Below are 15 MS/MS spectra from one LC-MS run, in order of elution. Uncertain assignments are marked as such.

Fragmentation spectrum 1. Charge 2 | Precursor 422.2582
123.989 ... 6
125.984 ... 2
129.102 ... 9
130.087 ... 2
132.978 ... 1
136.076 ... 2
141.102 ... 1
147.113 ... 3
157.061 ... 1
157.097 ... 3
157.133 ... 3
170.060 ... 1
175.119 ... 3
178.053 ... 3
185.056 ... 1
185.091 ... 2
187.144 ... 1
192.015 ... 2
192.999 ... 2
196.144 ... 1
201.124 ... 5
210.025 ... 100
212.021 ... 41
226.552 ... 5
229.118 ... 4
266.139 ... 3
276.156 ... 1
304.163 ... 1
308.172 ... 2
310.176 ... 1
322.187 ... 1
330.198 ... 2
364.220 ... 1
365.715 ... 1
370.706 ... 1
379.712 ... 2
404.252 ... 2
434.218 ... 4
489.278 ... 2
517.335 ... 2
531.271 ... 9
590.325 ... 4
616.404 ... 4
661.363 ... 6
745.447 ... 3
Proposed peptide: IAHVIYK 75% or other 25%
Peak labels:
y1: 147.113
y2: 310.176
y5^2: 330.198
y6^2: 365.715
b3: 322.187
y1-18: 129.102
y1-17: 130.087
a2: 157.133
imm. Y: 136.076

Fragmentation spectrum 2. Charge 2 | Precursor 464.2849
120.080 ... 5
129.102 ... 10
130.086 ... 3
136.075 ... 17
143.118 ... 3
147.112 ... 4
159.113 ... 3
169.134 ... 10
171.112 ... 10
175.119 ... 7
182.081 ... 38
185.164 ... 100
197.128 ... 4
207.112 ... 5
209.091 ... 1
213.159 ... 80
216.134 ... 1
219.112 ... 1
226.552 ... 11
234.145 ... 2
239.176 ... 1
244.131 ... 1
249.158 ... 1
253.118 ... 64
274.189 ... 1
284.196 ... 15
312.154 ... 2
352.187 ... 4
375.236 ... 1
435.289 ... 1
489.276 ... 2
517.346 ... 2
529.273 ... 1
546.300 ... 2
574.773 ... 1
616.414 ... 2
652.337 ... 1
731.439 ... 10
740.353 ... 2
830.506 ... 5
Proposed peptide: PVDVTIKR 80% or other 20%
Peak labels:
y1: 175.119
y4: 517.346
y5: 616.414
y6: 731.439
y7: 830.506
b2: 197.128
b3: 312.154
a2: 169.134

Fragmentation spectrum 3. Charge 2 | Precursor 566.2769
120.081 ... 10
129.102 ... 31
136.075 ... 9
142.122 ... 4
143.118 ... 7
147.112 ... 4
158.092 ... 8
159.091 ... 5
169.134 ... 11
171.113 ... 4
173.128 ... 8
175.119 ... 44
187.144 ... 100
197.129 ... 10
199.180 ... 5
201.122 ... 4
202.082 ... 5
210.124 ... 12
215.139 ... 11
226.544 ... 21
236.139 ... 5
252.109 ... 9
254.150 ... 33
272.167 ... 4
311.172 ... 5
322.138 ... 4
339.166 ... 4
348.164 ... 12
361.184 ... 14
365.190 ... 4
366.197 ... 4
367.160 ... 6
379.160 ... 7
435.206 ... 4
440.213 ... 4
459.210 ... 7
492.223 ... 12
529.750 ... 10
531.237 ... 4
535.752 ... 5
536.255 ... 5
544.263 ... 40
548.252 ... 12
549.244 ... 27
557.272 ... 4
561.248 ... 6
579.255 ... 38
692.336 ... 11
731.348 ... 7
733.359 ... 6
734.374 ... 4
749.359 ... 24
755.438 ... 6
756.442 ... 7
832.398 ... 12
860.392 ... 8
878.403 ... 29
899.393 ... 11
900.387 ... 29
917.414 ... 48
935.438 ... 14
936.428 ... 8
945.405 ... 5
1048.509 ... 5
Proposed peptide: not identified

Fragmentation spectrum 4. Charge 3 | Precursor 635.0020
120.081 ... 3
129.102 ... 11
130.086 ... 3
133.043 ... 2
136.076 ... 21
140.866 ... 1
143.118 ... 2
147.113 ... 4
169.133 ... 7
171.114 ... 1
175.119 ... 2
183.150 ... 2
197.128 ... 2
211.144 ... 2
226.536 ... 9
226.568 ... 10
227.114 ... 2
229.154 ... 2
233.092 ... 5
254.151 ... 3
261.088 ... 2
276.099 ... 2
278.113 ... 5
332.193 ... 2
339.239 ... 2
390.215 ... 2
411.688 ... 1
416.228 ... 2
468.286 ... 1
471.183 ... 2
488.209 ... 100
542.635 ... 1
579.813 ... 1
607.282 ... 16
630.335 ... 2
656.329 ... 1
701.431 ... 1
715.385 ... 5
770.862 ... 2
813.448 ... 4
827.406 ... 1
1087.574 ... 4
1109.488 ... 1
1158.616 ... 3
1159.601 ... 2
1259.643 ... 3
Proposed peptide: YNPVGLTAGEAEQLKGQK 90%
Bond coverage: 8 of 17; Order not fixed by the main ion series: Y1-N2, P3-V4, G5-L6, G9-E12, Q13-K15, G16-Q17
Peak labels:
y1: 147.113
y3: 332.193
y6: 701.431
y10: 1087.574
y11: 1158.616
y11^2: 579.813
y12^2: 630.335
y14^2: 715.385
y16^2: 813.448
y16^3: 542.635
b2: 278.113
y1-18: 129.102
y1-17: 130.086
b2-17: 261.088
internal-PVG: 254.151
imm. Y: 136.076

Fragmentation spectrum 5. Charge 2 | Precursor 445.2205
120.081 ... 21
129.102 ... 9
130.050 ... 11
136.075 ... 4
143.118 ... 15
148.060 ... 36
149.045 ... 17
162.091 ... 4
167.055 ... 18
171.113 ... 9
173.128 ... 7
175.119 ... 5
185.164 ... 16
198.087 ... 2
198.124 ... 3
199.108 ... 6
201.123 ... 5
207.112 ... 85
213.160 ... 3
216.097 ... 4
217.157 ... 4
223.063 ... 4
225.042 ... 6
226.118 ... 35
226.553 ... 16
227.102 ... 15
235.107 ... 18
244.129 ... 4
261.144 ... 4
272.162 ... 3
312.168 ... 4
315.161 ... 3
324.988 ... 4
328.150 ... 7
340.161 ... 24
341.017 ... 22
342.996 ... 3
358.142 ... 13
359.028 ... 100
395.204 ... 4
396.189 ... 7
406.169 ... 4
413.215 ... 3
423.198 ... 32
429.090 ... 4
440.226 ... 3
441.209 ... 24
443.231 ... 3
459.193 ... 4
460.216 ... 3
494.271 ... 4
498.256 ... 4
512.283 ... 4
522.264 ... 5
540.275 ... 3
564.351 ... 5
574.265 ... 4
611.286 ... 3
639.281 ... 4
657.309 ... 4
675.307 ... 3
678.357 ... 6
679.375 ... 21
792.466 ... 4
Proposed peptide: AVTPEMIE 60% or other 40%
Peak labels:
y1: 148.060
y2: 261.144
b2: 171.113
b3: 272.162
b5: 498.256
y1-18: 130.050
b6-18: 611.286
a2: 143.118

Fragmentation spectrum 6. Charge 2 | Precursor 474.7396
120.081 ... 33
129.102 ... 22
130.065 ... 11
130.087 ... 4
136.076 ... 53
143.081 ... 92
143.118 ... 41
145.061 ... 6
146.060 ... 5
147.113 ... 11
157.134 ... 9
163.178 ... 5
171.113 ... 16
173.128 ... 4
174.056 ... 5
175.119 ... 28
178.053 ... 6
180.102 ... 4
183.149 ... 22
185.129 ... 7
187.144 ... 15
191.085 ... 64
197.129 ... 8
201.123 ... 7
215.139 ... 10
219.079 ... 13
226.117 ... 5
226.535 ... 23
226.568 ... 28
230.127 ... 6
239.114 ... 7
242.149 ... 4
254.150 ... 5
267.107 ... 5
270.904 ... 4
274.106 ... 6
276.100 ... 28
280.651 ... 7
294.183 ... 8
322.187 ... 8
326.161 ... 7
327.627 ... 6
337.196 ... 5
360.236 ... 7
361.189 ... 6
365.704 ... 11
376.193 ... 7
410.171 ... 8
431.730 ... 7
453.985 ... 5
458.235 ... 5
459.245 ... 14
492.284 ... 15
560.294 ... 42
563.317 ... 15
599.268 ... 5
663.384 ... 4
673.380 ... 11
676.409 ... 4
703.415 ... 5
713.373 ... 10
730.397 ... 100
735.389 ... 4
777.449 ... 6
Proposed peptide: SMGLTHFR 99%
Bond coverage: 6 of 7; Order not fixed by the main ion series: S1-M2
Peak labels:
y1: 175.119
y2: 322.187
y3: 459.245
y4: 560.294
y4^2: 280.651
y5: 673.380
y5^2: 337.196
y6: 730.397
y6^2: 365.704
b2: 219.079
b3: 276.100
y6-17: 713.373
a2: 191.085
imm. F: 120.081

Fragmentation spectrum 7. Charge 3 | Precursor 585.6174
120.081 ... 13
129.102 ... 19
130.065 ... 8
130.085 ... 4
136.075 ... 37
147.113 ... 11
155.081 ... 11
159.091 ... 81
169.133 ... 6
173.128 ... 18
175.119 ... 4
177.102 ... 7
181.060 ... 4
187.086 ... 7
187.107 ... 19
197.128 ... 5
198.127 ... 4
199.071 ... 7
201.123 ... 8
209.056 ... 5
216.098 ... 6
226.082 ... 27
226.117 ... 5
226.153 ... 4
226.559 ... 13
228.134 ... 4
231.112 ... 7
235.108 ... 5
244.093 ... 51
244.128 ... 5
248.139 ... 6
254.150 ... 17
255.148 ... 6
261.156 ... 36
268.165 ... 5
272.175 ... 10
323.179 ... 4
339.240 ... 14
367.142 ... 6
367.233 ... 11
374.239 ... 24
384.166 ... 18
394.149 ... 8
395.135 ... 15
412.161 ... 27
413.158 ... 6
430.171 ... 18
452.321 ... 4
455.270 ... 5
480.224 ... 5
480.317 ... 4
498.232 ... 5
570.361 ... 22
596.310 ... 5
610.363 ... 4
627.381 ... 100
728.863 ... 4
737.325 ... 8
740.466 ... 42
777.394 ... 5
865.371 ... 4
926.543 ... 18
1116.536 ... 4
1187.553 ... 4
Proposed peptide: QFYSIDEYLSHGKPA 50% or other 50%
Peak labels:
y2: 187.107
y5^2: 255.148
y6: 596.310
y10: 1116.536
b6-17: 737.325
b7-18: 865.371
a2: 248.139
imm. F: 120.081
imm. Y: 136.075

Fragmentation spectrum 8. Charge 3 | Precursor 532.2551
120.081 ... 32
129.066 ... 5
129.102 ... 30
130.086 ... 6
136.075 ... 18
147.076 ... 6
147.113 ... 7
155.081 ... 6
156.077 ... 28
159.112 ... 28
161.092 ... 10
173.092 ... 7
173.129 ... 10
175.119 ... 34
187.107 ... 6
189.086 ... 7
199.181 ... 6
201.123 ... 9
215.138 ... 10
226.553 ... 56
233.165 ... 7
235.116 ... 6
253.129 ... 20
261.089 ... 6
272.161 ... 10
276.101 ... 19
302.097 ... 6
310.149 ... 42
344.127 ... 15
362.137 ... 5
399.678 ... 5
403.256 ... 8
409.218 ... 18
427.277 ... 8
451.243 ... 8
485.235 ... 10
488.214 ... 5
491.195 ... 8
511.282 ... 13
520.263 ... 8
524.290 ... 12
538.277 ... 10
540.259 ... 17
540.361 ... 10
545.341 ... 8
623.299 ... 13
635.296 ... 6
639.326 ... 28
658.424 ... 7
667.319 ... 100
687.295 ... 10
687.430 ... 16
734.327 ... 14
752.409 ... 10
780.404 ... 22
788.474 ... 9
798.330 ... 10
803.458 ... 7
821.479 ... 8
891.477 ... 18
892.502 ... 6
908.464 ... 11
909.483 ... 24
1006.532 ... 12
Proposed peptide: RFFSEIQM[Oxidation]MVGPH 95%
Bond coverage: 10 of 12; Order not fixed by the main ion series: R1-F3
Peak labels:
y1: 156.077
y2: 253.129
y3: 310.149
y4: 409.218
y5: 540.259
y6: 687.295
b3: 451.243
b4: 538.277
b5: 667.319
b6: 780.404
b7: 908.464
y2-18: 235.116
y6-64: 623.299
y7-17: 798.330
b4-18: 520.263
a5: 639.326
a6: 752.409
imm. F: 120.081

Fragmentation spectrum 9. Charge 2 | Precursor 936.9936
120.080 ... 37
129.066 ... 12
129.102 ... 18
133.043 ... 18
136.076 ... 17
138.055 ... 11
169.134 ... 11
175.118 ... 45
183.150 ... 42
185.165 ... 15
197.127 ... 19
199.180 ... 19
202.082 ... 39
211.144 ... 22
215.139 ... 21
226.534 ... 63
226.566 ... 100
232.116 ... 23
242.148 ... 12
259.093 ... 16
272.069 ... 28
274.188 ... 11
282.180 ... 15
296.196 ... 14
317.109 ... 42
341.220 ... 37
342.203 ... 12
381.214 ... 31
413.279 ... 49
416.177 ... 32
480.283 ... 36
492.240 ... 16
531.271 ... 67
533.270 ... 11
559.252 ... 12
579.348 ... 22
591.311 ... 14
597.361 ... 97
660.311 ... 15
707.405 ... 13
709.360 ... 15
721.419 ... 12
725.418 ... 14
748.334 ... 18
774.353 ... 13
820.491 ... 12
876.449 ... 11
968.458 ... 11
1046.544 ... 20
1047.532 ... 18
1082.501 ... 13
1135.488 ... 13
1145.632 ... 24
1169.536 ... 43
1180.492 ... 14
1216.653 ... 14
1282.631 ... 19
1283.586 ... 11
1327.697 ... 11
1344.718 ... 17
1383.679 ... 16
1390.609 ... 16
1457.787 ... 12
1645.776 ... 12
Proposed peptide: NSDVIQAVAVC[Carbamidomethyl]DIVIEK 85% or other 15%
Bond coverage: 8 of 16; Order not fixed by the main ion series: N1-S2, A9-V10, C11-K17
Peak labels:
y7: 876.449
y9: 1046.544
y10: 1145.632
y11: 1216.653
y12: 1344.718
b2: 202.082
b3: 317.109
b4: 416.177
y1-18: 129.102
y12-17: 1327.697
imm. C(cam): 133.043

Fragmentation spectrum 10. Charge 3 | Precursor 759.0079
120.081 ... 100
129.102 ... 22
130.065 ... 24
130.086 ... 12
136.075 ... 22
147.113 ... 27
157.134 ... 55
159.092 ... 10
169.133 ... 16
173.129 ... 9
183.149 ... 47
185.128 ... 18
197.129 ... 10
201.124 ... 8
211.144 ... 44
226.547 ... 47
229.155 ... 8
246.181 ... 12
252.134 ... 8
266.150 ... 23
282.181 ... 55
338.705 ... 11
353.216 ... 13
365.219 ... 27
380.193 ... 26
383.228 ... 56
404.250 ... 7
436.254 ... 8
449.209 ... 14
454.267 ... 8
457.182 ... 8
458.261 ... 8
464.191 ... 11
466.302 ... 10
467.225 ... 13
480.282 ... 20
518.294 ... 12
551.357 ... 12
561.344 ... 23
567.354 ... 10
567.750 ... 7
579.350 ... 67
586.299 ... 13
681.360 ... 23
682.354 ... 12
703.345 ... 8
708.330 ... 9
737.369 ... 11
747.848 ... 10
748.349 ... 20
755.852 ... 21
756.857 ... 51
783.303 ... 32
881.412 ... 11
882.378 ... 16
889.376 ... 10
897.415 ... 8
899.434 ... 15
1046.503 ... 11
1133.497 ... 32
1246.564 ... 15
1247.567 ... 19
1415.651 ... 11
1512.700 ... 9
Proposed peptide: FPHIDSGTYDIFVGGPDHWD 70% or other 30%
Peak labels:
y3: 457.182
y7: 783.303
y8: 882.378
b10: 1133.497
b11: 1246.564
imm. F: 120.081
imm. Y: 136.075
imm. W: 159.092
b11 M+1: 1247.567

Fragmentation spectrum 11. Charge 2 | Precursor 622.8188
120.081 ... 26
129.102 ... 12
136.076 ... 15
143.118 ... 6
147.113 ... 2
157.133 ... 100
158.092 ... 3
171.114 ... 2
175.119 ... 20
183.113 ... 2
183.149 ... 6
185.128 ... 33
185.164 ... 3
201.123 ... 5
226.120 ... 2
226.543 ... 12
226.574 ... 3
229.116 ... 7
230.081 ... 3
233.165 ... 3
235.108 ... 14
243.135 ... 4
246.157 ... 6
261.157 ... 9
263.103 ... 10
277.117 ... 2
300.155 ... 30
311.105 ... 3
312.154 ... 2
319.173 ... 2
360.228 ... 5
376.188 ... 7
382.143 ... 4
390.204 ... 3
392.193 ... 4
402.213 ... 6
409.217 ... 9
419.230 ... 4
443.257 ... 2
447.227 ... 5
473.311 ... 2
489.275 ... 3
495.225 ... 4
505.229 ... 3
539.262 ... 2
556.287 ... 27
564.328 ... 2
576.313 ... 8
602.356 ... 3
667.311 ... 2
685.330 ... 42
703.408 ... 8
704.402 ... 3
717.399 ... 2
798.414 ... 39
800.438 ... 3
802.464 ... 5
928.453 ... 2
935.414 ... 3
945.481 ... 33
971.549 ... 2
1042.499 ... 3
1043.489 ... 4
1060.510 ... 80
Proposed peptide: AIDFLEFYAR 99%
Bond coverage: 8 of 9; Order not fixed by the main ion series: A1-I2
Peak labels:
y1: 175.119
y2: 246.157
y3: 409.217
y4: 556.287
y5: 685.330
y6: 798.414
y7: 945.481
y8: 1060.510
b2: 185.128
b3: 300.155
b4: 447.227
y1-17: 158.092
y3-17: 392.193
y4-17: 539.262
y7-17: 928.453
y8-18: 1042.499
y8-17: 1043.489
a2: 157.133
a4: 419.230
internal-ID-28: 201.123
internal-ID: 229.116
internal-YA: 235.108
internal-LE: 243.135
internal-DF: 263.103
internal-EF: 277.117
internal-IDF: 376.188
internal-FLE: 390.204
internal-DFLE: 505.229
imm. F: 120.081
imm. Y: 136.076

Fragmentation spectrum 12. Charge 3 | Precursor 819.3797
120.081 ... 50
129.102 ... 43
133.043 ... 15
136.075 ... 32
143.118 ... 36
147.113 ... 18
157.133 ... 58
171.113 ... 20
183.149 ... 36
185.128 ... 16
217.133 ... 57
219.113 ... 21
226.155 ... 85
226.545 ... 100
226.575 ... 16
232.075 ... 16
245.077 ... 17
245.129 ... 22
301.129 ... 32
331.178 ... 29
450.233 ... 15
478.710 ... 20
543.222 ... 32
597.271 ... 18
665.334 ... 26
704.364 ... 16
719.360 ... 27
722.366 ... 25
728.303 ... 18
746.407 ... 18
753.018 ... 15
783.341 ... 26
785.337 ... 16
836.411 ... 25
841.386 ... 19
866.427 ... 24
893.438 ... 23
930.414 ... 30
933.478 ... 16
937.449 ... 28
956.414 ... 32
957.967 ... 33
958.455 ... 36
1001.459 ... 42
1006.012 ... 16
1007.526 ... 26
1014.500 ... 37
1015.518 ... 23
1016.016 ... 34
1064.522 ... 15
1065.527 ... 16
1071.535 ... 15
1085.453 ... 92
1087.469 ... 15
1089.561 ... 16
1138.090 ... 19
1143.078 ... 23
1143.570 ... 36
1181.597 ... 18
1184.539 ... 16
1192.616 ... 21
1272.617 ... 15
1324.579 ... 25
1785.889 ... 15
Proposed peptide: YHPDTNLDEVASLAFWM[Oxidation]TW[Oxidation]K 75% or other 25%
Peak labels:
y1: 147.113
y3: 450.233
y4: 597.271
y5: 783.341
y6: 930.414
y7: 1001.459
y10: 1272.617
b2: 301.129
b6: 728.303
b7: 841.386
b8: 956.414
b8^2: 478.710
b9: 1085.453
b9^2: 543.222
b10: 1184.539
y1-18: 129.102
y2-18: 331.178
y6-64: 866.427
b12-18: 1324.579
imm. F: 120.081
imm. Y: 136.075

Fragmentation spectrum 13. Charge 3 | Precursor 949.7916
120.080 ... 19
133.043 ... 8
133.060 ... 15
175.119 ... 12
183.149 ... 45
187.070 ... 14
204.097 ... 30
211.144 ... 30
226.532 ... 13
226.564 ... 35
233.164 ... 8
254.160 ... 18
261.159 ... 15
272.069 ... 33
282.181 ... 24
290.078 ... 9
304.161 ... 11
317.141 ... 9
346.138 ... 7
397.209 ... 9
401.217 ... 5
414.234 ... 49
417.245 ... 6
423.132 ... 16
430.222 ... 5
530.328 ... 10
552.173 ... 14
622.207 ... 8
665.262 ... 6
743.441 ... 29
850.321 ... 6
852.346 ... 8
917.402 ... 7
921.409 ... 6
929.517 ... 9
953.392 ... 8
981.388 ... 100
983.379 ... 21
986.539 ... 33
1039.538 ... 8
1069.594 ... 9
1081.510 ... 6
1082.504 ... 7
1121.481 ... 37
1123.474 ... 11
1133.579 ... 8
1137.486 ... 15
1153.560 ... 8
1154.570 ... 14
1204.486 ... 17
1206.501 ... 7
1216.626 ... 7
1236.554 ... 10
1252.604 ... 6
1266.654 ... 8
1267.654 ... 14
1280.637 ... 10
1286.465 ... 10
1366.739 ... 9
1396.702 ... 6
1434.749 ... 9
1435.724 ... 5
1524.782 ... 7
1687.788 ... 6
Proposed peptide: DTVSKETSSSDVIAMFMSWGGTLIER 60% or other 40%
Peak labels:
y1: 175.119
y2: 304.161
y3: 417.245
y4: 530.328
b11: 1137.486
b12: 1236.554
imm. F: 120.080

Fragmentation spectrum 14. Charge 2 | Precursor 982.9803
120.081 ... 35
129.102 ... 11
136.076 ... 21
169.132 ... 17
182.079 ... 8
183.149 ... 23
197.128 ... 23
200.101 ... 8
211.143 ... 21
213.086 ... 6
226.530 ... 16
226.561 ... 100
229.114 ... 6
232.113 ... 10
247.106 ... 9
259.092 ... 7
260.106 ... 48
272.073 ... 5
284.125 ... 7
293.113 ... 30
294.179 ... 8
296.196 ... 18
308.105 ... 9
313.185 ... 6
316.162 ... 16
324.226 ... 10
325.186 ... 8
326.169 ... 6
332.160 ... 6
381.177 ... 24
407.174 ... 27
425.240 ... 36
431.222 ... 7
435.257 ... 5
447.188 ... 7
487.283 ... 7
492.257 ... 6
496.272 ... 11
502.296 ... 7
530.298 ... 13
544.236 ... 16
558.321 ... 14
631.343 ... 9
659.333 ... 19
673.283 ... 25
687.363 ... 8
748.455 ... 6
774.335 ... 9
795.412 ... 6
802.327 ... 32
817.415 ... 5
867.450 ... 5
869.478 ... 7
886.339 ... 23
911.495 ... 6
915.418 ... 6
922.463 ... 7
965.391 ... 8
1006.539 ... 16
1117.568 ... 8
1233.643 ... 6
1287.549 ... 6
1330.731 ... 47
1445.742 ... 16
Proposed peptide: YAPVVEPILPPGEYEEY 85% or other 15%
Bond coverage: 7 of 16; Order not fixed by the main ion series: Y1-P3, P7-I8, L9-P10, P11-E16
Peak labels:
y1: 182.079
y7: 886.339
b3: 332.160
b4: 431.222
b5: 530.298
b6: 659.333
b8: 869.478
y2-18: 293.113
y8-18: 965.391
a5: 502.296
a6: 631.343
imm. Y: 136.076

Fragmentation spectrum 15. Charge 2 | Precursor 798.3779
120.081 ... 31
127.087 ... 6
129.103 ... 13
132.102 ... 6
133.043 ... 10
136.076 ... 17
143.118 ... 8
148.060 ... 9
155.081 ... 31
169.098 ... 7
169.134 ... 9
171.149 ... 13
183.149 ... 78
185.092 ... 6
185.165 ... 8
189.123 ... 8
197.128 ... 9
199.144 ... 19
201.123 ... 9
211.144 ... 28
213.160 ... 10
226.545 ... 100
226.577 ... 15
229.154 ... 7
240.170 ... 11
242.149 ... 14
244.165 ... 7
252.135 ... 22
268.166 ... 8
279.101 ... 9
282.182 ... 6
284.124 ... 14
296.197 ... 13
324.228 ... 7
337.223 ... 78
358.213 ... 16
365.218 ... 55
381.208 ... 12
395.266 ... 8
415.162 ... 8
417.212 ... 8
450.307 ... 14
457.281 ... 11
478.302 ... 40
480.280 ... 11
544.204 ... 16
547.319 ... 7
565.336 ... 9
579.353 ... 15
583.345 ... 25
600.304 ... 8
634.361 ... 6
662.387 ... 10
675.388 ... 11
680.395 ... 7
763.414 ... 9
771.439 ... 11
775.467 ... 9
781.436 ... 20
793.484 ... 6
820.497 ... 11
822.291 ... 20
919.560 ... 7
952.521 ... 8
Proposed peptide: FAPIFVVPGEMEME 65% or other 35%
Peak labels:
y1: 148.060
y2: 279.101
y7: 822.291
b6: 675.388
imm. F: 120.081

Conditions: Material from Fervidobacterium pennivorans DSM 9078 was analysed. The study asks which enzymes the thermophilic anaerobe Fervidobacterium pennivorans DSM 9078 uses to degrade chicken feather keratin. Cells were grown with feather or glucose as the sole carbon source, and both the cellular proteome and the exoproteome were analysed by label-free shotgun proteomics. Experimental condition: strain: DSM 9078; genome: CP003260. The proteins were cleaved with trypsin. Data acquired on Orbitrap Exploris 480.